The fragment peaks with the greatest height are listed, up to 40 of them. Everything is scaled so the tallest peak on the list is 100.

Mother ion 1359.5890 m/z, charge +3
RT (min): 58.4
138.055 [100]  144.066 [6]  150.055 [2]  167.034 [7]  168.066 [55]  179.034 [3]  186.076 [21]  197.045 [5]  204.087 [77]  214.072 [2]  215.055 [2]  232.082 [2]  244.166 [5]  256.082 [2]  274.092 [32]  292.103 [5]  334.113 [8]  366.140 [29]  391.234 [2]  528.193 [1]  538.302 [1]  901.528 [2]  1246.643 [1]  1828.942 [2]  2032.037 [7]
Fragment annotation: no ion series assigned
Leading candidate: none found

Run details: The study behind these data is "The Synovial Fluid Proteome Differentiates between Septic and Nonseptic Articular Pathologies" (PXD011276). Source organism: Equus caballus. Sample details: material: synovial fluid; health: osteochondrosis; extract: ProteoMiner low-abundance protein enrichment, on-bead tryptic digest. Peptides were produced with trypsin as the protease. The mass spectrometer used for acquisition was Q Exactive.